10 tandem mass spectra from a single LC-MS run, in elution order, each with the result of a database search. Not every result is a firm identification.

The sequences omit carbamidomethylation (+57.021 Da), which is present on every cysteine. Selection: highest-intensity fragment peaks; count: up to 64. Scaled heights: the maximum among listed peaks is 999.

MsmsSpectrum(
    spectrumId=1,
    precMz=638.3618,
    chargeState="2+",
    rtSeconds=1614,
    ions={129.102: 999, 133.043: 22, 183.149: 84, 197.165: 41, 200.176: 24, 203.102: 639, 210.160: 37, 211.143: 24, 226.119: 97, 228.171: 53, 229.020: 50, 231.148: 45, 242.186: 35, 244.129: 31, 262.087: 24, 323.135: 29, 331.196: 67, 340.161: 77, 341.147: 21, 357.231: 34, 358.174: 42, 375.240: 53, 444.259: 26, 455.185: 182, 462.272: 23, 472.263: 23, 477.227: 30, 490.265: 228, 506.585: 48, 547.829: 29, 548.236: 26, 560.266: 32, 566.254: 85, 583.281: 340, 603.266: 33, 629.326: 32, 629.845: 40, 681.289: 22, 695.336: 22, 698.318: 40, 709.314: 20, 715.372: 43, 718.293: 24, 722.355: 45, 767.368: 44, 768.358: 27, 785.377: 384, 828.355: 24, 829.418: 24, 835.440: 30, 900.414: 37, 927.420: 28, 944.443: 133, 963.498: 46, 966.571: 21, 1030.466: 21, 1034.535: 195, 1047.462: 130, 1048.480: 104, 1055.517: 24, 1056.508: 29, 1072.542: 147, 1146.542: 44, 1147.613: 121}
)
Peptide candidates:
* KLAQIRQQQY: 0.90
Molecular formula: C56H94N18O16; Share of listed intensity explained: 12%
Ion assignments:
  242.186 b2
  547.829 b9 2+
  566.254 y4
  629.845 p-NH3 2+
  722.355 y5
  835.440 y6
  963.498 y7
  966.571 b8
  1034.535 y8
  1147.613 y9
Probable second peptide in the scan: KVFDPQNDKPS, 2+, precursor 637.82. Ions: y2 203.102, b2 228.171, y3 331.196, b3 375.240, b4 490.265, y5 560.266, b6 715.372, y7 785.377, b7 829.418, b8 944.443, b9 1072.542, y10 1146.542

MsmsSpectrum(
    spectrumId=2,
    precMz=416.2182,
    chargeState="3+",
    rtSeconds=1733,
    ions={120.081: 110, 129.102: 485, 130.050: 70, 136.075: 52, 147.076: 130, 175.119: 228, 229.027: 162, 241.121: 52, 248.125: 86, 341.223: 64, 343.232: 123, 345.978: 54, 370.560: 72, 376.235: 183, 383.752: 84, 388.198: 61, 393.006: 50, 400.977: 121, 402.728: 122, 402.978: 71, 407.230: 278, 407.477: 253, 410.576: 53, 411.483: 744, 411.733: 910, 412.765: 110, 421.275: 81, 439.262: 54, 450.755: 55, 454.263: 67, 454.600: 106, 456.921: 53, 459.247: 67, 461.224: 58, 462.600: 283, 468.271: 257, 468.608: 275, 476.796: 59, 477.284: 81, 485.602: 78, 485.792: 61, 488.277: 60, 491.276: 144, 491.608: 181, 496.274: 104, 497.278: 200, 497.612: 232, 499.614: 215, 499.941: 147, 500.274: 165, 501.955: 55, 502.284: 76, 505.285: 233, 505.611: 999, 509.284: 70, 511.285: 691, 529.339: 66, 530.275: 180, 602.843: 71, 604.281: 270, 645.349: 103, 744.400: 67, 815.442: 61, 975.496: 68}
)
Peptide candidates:
* KCVAALTRACP: 0.90
Molecular formula: C51H91N17O15S2; Share of listed intensity explained: 6%
Ion assignments:
  388.198 b3
  450.755 b8 2+
  530.275 b5
  604.281 y5
  744.400 b7

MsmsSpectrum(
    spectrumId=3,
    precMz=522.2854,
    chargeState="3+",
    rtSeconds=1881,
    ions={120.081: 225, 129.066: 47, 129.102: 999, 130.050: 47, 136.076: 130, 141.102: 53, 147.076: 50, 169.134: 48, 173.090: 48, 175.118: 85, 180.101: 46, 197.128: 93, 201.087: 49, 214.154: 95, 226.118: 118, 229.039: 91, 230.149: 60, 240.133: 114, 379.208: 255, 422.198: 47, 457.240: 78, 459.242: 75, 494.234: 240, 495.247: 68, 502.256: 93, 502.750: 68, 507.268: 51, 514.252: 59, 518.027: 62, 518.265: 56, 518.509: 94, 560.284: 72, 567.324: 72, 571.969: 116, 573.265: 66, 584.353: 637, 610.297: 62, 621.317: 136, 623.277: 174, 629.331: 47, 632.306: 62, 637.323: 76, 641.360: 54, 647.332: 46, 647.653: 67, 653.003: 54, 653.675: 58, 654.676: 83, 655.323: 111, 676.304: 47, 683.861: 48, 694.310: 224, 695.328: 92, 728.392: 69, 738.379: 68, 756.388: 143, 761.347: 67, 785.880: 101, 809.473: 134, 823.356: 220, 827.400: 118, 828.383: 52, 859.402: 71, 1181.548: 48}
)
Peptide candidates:
* KSGPSPTTPQPLRAQ: 0.90
Molecular formula: C67H113N21O22; Share of listed intensity explained: 18%
Ion assignments:
  129.066 y1-H2O
  130.050 y1-NH3
  147.076 y1
  201.087 y2-NH3
  457.240 b5
  567.324 y5-NH3
  584.353 y5
  728.392 a8
  738.379 b8-H2O
  756.388 b8
Probable second peptide in the scan: KQIM(ox)GGFKETKEAEDGFR, 4+, precursor 522.51. Ions: y1 175.118, y3 379.208, y4 494.234, y5 623.277, y7 823.356, y10 1181.548

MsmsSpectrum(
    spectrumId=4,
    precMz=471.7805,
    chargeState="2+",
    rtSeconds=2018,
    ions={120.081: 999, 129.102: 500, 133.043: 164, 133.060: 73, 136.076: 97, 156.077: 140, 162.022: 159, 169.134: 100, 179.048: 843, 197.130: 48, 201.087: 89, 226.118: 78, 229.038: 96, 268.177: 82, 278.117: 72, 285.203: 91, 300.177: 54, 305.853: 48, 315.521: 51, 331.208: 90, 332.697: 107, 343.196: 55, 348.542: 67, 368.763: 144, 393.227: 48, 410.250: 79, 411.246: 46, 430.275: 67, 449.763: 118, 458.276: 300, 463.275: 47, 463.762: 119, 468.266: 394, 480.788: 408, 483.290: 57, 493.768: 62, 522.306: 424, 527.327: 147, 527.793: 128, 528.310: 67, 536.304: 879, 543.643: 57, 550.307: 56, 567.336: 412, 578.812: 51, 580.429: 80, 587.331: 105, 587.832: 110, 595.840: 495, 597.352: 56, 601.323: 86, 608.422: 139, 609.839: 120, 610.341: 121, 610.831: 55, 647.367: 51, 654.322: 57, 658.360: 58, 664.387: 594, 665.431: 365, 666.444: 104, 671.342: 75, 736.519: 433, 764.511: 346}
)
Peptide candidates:
* KRPLLGVC: 0.90
Molecular formula: C41H75N13O10S; Share of listed intensity explained: 20%
Ion assignments:
  133.043 imm C(cam)
  179.048 y1
  268.177 b2-NH3
  278.117 y2
  285.203 b2
  580.429 a5
  608.422 b5
  658.360 y6
  736.519 a7
  764.511 b7

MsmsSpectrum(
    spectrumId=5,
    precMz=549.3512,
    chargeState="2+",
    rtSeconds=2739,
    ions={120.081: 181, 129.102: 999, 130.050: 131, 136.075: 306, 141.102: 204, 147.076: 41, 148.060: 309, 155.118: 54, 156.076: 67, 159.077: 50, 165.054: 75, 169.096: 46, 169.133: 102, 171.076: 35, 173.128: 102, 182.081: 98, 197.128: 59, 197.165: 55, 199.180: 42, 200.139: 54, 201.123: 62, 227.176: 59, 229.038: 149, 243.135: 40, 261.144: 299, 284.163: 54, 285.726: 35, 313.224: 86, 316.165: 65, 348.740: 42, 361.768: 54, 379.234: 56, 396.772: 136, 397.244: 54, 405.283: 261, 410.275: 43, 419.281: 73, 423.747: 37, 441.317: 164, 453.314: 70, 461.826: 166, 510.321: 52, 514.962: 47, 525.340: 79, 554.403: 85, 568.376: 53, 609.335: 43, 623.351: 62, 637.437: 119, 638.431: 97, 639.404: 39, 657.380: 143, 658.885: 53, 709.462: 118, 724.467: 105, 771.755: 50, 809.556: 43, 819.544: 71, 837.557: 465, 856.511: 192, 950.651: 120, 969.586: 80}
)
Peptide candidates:
* KIAKPVSLLE: 0.99
Molecular formula: C51H92N12O14; Share of listed intensity explained: 34%
Ion assignments:
  130.050 y1-H2O
  148.060 y1
  243.135 y2-H2O
  261.144 y2
  313.224 b3
  397.244 int. PVSL
  410.275 b8-H2O 2+
  419.281 b8 2+
  441.317 b4
  637.437 b6
  657.380 y6
  724.467 b7
  809.556 a8
  819.544 b8-H2O
  837.557 b8
  856.511 y8
  969.586 y9

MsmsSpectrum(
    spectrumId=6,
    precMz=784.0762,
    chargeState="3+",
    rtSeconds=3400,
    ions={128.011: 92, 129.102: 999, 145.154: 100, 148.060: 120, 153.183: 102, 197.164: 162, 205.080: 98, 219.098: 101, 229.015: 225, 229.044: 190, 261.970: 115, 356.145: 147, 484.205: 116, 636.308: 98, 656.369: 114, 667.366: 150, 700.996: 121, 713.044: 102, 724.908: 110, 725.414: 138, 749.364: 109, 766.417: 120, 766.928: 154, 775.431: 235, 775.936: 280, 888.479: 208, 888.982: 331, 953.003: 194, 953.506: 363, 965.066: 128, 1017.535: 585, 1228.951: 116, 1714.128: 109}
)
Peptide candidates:
* KRLEEPEEPKVLTPEEQLAD: 0.90
Molecular formula: C102H168N26O37; Share of listed intensity explained: 37%
Ion assignments:
  205.080 y2
  656.369 b5
  724.908 b12 2+
  725.414 b12 2+ 13C
  766.417 b13-H2O 2+
  766.928 b13-NH3 2+
  775.431 b13 2+
  775.936 b13 2+ 13C
  888.479 b15 2+
  888.982 b15 2+ 13C
  953.003 b16 2+
  953.506 b16 2+ 13C

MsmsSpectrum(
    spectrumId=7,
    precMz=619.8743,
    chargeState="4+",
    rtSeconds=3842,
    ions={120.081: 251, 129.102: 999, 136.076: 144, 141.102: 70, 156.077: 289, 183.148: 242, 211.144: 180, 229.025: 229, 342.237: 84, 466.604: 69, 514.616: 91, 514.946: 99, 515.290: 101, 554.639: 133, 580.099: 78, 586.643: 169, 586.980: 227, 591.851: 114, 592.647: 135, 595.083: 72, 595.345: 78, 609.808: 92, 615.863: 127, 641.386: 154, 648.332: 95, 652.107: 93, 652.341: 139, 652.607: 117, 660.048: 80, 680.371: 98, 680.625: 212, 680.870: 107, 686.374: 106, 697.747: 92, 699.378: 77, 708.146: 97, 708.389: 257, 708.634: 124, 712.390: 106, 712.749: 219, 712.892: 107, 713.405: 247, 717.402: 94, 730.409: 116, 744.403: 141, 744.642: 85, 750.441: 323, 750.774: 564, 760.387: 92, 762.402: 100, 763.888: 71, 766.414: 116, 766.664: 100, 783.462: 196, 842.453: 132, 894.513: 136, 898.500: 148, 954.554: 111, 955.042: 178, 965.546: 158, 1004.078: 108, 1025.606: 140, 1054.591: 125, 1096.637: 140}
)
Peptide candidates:
* KVISSANRAVVGVVAGGGRIDKPIL: 0.90
Molecular formula: C109H194N34O31; Share of listed intensity explained: 22%
Ion assignments:
  211.144 b2-NH3
  342.237 y3
  591.851 b12 2+
  641.386 b13 2+
  712.749 y22 3+
  750.441 y23 3+
  750.774 y23 3+ 13C
  783.462 b17 2+
  1004.078 b21 2+
  1025.606 y10
  1096.637 y11

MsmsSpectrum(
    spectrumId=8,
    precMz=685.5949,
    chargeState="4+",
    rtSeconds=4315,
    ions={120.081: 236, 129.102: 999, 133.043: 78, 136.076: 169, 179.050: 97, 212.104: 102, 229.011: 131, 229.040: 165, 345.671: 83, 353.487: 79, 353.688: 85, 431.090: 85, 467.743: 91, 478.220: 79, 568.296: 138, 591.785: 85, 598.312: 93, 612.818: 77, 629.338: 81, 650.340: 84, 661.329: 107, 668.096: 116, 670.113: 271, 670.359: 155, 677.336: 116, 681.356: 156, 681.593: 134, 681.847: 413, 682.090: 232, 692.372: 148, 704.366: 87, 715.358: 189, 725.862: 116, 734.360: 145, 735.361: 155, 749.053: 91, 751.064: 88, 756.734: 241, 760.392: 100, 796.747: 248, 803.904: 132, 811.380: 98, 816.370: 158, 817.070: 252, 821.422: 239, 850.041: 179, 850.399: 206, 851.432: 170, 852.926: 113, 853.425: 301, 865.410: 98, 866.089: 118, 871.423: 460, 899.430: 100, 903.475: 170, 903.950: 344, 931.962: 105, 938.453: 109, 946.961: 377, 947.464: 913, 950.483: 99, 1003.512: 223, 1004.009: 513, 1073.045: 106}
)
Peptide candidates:
* KYGFTHLSTGELLREELASESERS: 0.60
Ion assignments:
  120.081 imm F
  136.076 imm Y
  467.743 b8 2+
  478.220 y4
  734.360 b6
  852.926 y15 2+
  938.453 y17-NH3 2+
  946.961 y17 2+
  1003.512 y18 2+
  1004.009 y18 2+ 13C

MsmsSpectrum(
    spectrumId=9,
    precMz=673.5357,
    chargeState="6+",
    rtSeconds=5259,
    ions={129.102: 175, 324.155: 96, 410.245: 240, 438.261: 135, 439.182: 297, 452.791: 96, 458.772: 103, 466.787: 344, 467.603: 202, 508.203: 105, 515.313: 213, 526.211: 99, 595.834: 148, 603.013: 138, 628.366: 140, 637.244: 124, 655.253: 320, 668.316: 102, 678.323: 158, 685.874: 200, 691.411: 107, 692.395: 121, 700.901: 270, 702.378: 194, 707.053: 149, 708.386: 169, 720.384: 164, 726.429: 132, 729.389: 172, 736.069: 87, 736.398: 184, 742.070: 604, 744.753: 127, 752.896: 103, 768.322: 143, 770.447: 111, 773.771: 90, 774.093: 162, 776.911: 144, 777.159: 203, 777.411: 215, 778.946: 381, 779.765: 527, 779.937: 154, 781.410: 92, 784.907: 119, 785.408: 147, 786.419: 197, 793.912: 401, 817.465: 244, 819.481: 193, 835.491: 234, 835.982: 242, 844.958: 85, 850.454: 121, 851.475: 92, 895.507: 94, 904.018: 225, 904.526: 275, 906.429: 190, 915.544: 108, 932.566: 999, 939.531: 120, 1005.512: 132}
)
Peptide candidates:
* KLIQHAQIPPEDSEIITNMAHLGVPIVTDSTLRRRS: 0.90
Molecular formula: C175H295N53O54S; Share of listed intensity explained: 65%
Ion assignments:
  324.155 int. PPE
  410.245 b7 2+
  438.261 y7 2+
  439.182 int. PPED
  466.787 b8 2+
  467.603 y12 3+
  515.313 b9 2+
  526.211 int. PPEDS
  595.834 y10 2+
  603.013 y16 3+
  628.366 b11 2+
  655.253 int. PPEDSE
  685.874 b12 2+
  692.395 y12-NH3 2+
  700.901 y12 2+
  708.386 y19 3+
  729.389 b13 2+
  742.070 y20 3+
  778.946 y14 2+
  779.765 y21 3+
  784.907 b14-H2O 2+
  785.408 b14-H2O 2+ 13C
  793.912 b14 2+
  817.465 y22 3+
  819.481 b7
  835.491 y15 2+
  850.454 b15 2+
  895.507 y16-NH3 2+
  904.018 y16 2+
  904.526 y16 2+ 13C
  915.544 b8-NH3
  932.566 b8
  939.531 y17 2+

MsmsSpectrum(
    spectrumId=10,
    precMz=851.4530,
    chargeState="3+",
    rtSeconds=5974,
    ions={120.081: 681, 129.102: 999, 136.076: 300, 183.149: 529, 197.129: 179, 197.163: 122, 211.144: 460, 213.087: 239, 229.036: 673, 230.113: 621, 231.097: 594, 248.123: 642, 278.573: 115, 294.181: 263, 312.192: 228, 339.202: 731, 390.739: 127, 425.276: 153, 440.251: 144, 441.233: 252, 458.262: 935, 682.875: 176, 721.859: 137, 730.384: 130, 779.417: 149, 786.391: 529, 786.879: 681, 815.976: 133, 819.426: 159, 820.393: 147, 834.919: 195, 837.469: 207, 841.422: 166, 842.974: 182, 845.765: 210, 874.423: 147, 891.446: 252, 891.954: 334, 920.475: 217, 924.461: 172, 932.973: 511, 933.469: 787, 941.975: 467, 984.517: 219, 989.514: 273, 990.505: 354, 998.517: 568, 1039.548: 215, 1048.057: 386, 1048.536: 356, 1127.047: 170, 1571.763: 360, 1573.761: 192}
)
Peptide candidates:
* KYNFNNRGSLTFEPLTLVPIQT: 0.90
Molecular formula: C117H182N30O34; Share of listed intensity explained: 66%
Ion assignments:
  120.081 imm F
  136.076 imm Y
  183.149 int. PL-CO
  197.129 int. VP
  211.144 int. PL
  230.113 y2-H2O
  231.097 y2-NH3
  248.123 y2
  294.181 int. PLT-H2O
  312.192 int. PLT
  339.202 int. PIQ
  425.276 int. PLTL
  440.251 y4-H2O
  441.233 y4-NH3
  458.262 y4
  721.859 b12 2+
  786.391 b13 2+
  834.919 b14 2+
  845.765 p-NH3 3+
  891.446 b15 2+
  891.954 b15 2+ 13C
  932.973 b16-H2O 2+
  933.469 b16-NH3 2+
  941.975 b16 2+
  989.514 b17-H2O 2+
  998.517 b17 2+
  1039.548 b18-NH3 2+
  1048.057 b18 2+
  1571.763 b13

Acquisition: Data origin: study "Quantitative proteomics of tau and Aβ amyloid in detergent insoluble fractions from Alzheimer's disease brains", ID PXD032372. The specimen is from Homo sapiens. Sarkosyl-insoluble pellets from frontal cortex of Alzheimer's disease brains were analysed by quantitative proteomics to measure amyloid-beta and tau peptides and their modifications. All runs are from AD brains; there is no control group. Cleavage enzyme: Lys-N. Precursors were fragmented using HCD; instrument: Orbitrap Eclipse.